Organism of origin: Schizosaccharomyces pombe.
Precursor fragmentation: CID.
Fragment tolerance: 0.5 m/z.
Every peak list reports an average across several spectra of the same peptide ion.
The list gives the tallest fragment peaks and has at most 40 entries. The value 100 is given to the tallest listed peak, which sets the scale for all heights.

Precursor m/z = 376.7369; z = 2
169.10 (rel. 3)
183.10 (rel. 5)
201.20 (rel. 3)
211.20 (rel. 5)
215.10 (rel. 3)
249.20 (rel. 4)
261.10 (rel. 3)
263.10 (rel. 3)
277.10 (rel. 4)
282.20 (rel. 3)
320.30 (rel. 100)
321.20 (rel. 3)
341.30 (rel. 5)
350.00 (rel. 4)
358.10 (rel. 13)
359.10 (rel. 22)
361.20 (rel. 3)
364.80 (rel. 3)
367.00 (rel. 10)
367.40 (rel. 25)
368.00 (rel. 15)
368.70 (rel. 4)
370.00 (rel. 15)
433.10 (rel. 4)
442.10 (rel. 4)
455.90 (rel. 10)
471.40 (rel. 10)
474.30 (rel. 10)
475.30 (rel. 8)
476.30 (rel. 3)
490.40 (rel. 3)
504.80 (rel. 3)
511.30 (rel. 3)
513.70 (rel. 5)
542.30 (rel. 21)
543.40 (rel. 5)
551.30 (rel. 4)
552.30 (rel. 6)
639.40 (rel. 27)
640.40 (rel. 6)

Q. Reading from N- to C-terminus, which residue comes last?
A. Lysine (K)

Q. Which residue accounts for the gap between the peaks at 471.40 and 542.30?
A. The residue matching the gap of 70.90 is alanine (A), residue mass 71.04.

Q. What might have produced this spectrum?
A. IPAPLNK [95%]

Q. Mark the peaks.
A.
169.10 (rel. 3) ?
183.10 (rel. 5) a2
201.20 (rel. 3) ?
211.20 (rel. 5) b2
215.10 (rel. 3) ?
249.20 (rel. 4) ?
261.10 (rel. 3) y2
263.10 (rel. 3) ?
277.10 (rel. 4) ?
282.20 (rel. 3) b3
320.30 (rel. 100) y6(2+)
321.20 (rel. 3) ?
341.30 (rel. 5) ?
350.00 (rel. 4) ?
358.10 (rel. 13) ?
359.10 (rel. 22) ?
361.20 (rel. 3) b4-H2O
364.80 (rel. 3) ?
367.00 (rel. 10) ?
367.40 (rel. 25) ?
368.00 (rel. 15) parent-H2O(2+)
368.70 (rel. 4) ?
370.00 (rel. 15) ?
433.10 (rel. 4) ?
442.10 (rel. 4) ?
455.90 (rel. 10) ?
471.40 (rel. 10) y4
474.30 (rel. 10) b5-H2O
475.30 (rel. 8) ?
476.30 (rel. 3) ?
490.40 (rel. 3) ?
504.80 (rel. 3) ?
511.30 (rel. 3) ?
513.70 (rel. 5) ?
542.30 (rel. 21) y5
543.40 (rel. 5) y5 iso1
551.30 (rel. 4) ?
552.30 (rel. 6) ?
639.40 (rel. 27) y6
640.40 (rel. 6) y6 iso1

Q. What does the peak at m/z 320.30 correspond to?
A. The annotation at m/z 320.30 is y6(2+), which stands for the last 6 residues (PAPLNK), charge 2+.

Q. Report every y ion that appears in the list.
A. y2, y4, y5 and y6.